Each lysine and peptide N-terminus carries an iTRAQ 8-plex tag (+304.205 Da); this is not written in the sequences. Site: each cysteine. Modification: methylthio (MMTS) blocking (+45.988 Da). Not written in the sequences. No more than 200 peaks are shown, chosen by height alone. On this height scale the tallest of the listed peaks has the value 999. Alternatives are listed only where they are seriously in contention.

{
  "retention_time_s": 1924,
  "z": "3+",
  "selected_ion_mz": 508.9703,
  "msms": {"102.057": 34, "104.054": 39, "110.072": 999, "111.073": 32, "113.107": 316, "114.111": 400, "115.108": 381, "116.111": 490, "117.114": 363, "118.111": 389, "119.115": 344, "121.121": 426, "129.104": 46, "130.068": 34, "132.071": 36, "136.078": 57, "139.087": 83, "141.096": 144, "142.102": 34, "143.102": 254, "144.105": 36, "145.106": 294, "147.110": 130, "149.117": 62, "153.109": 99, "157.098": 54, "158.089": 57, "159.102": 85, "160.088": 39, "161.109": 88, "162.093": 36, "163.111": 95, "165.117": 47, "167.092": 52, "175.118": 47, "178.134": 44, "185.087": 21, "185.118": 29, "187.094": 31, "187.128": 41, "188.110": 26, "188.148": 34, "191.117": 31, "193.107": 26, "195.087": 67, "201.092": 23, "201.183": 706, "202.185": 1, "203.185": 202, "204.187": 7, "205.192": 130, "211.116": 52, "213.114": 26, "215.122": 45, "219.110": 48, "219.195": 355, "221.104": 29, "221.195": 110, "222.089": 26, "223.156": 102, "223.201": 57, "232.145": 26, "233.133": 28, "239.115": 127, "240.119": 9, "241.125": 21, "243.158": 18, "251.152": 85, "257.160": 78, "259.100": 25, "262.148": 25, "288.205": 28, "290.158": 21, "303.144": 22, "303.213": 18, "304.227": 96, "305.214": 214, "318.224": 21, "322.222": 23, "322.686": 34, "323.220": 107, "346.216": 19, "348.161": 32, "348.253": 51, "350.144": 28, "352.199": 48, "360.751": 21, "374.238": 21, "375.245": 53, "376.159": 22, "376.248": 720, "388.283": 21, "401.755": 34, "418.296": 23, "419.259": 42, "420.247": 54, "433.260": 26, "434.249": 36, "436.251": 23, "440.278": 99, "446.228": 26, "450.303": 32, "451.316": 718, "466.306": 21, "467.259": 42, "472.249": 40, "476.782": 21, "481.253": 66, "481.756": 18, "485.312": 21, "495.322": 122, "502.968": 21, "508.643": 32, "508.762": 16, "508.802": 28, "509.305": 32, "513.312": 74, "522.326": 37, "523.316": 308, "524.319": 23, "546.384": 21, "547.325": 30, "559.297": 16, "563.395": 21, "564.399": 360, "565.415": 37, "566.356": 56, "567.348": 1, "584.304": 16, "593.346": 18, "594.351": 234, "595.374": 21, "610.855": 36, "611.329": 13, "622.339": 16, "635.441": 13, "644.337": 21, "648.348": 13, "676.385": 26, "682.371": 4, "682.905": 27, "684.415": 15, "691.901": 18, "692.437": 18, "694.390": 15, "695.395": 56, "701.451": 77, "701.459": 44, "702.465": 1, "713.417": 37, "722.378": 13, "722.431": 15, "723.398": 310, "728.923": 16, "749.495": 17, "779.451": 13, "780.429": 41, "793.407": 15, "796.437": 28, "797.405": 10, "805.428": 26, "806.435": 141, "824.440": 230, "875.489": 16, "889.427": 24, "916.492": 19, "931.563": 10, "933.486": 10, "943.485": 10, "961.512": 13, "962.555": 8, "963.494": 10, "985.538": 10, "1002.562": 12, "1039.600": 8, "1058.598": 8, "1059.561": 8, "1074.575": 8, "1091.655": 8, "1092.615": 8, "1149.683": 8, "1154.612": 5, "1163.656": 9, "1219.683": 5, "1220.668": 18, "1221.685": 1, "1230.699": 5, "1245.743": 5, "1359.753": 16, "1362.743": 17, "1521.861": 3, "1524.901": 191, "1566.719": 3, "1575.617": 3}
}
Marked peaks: 451.316 y1, 564.399 y2, 701.459 y3, 401.755 y4^2, 376.248 b1, 523.316 b2, 594.351 b3, 723.398 b4, 824.440 b5, 481.253 b6^2, 1074.575 b7, 806.435 b5-H2O, 943.485 b6-H2O, 472.249 b6-H2O^2, 348.253 a1, 495.322 a2, 566.356 a3, 695.395 a4, 502.968 precursor-H2O^3, 1524.901 precursor, 191.117 int FA-CO, 219.110 int FA, 110.072 imm H, 305.214 tag ion, 113.107 reporter, 114.111 reporter, 115.108 reporter, 116.111 reporter, 117.114 reporter, 118.111 reporter, 119.115 reporter, 121.121 reporter, 481.756 b6^2 isotope, 524.319 b2 isotope, 702.465 y3 isotope
ID: AFAETHIK (99%)
Modifications: only the fixed ones
Elemental formula: C56[13C]14H113N17[15N]2O18
Calculated monoisotopic mass: 1523.8921 Da
Precursor mass error: -2.0 ppm
Order not shown by the fragments: none

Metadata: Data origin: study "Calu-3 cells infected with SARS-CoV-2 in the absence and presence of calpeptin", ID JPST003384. Organism(s): Homo sapiens. Sample conditions: strain: Calu-3; material: cells. Digestion enzyme: trypsin. Instrument of acquisition: TripleTOF 5600.